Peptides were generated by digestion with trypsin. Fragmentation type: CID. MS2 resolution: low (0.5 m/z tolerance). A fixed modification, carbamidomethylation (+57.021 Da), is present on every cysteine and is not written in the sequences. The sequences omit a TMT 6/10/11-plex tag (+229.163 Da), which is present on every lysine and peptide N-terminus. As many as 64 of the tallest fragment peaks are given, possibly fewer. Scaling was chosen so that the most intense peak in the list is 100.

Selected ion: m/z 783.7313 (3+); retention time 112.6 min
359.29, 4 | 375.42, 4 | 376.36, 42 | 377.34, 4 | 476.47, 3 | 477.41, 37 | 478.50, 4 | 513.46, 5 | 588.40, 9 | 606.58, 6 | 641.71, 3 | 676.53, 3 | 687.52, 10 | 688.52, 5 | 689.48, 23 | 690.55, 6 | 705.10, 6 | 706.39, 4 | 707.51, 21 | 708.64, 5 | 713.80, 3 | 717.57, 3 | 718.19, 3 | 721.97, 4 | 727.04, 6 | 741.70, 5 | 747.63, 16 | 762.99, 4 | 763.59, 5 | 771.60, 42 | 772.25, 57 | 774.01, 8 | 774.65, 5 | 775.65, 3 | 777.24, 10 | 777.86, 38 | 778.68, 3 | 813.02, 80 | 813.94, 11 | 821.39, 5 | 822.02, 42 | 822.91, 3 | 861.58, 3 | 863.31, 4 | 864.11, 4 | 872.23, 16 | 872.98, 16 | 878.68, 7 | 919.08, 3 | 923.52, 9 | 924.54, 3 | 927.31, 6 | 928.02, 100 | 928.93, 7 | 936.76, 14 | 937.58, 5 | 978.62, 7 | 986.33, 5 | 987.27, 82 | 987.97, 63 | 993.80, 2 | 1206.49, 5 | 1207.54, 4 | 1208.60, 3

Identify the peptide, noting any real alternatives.
IAVYSCPFDCTVTETK
Confidence in the match: confident
Alternative assignments: none

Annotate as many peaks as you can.
359.29 y1-NH3; 376.36 y1; 377.34 y1 isotope; 477.41 y2; 478.50 y2 isotope; 513.46 b3; 588.40 y3-H2O; 606.58 y3; 676.53 b4; 689.48 y4-H2O; 707.51 y4; 708.64 y4 isotope; 721.97 b10²⁺; 772.25 b11²⁺; 777.86 prec-H2O³⁺; 813.02 b12-H2O²⁺; 822.02 b12²⁺; 872.23 b13²⁺; 919.08 y13²⁺; 923.52 b6; 924.54 b6 isotope; 928.02 b14-H2O²⁺; 936.76 b14²⁺; 987.27 b15²⁺

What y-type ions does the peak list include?
y1, y2, y3, y4 and y13.

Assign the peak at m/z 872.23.
It is b13²⁺ at m/z 872.23: the first 13 residues (IAVYSCPFDCTVT), charge 2+.

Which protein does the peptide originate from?
T-complex protein 1 subunit theta (CCT8, A0A671WRU4), residues 239 to 254.

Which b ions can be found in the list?
b3, b4, b6, b10, b11, b12, b13, b14 and b15.